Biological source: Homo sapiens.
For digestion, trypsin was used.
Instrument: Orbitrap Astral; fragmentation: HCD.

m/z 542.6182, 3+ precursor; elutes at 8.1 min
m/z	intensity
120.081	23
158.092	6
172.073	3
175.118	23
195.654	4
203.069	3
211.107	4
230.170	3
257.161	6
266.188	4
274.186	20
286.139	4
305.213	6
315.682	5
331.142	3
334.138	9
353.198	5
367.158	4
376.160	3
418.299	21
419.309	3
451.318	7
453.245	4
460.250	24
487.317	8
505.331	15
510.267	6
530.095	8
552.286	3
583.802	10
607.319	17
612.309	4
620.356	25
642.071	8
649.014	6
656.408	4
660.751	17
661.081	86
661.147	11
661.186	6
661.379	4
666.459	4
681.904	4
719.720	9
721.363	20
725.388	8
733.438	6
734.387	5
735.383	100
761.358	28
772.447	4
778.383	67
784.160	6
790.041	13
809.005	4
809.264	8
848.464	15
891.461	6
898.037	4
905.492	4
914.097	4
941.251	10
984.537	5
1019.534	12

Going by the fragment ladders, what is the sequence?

Converting the precursor at m/z 542.6182 (3+) to neutral mass gives 1624.833 Da.

For the y series, read from the C-terminus and start from water plus a proton (19.018):
y1 175.118: +156.100 = R
y2 274.186: +99.068 = V
y? 460.250: +186.064 = maybe W, or A + D, or E + G; order not shown
y? 607.319: +147.069 = F
y? 721.363: +114.044 = N
y? 778.383: +57.020 = G
y? 891.461: +113.078 = L/I
MH+ minus the last y ion: 734.38 = a gap, left open

From a start of one proton (1.007), the b ions read from the N-terminal end:
b1 418.299: +417.292 = L/I with the terminal +304.21
b2 505.331: +87.032 = S
b3 620.356: +115.025 = D
b4 735.383: +115.027 = D
b5 848.464: +113.081 = L/I
b6 905.492: +57.028 = G
b7 1019.534: +114.042 = N

These singly charged ions give only part of the sequence: [TMTpro]-LSDDLGNF[gap 186.064]VR. Any L could be I.

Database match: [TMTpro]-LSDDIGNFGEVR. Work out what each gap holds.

GE weighs 186.064, for the gap of 186.064.
The whole peptide comes to 1624.838 Da, against 1624.833 measured.

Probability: 0.99
Matched peaks:
- 120.081: immonium F
- 158.092: y1-NH3
- 172.073: int. GN
- 175.118: y1
- 257.161: y2-NH3
- 274.186: y2
- 286.139: int. DIG
- 305.213: intact tag
- 334.138: int. FGE
- 376.160: int. GNFG
- 418.299: b1
- 460.250: y4
- 487.317: b2-H2O
- 505.331: b2
- 607.319: y5
- 620.356: b3
- 721.363: y6
- 735.383: b4
- 761.358: y7-NH3
- 778.383: y7
- 848.464: b5
- 891.461: y8
- 905.492: b6
- 1019.534: b7